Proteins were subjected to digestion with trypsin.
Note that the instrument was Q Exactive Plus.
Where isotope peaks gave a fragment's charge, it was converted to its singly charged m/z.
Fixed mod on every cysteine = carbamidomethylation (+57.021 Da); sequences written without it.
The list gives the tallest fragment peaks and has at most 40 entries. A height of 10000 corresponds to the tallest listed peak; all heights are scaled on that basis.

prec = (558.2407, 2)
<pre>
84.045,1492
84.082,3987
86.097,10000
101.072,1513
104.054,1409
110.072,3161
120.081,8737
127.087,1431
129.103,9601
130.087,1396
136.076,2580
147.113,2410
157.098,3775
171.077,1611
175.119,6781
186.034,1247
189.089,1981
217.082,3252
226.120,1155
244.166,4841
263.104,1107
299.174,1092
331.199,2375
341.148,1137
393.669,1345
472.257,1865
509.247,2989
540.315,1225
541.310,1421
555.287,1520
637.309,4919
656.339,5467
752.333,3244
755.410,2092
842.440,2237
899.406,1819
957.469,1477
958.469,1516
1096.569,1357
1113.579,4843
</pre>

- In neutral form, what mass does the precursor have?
  The expression (m/z − 1.00728) × 2 evaluates to 1114.467 Da.

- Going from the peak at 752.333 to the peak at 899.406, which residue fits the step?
  The step is 147.073; phenylalanine (F) has residue mass 147.068 and matches it.

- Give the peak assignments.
  - y1 +R, 175.12
- y4 +GNY, 509.25
- y5 +Q, 637.31
- y6 +D, 752.33
- y7 +F, 899.41
- b2 +TD, 217.08
- a2, 189.09
- imm. Q-NH3, 84.05
- imm. Q, 101.07
- imm. F, 120.08
- imm. Y, 136.08

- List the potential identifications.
  TDFDQGNYR (0.99)

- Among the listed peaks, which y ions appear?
  y1, y4, y5, y6 and y7.

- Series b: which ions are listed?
  b2.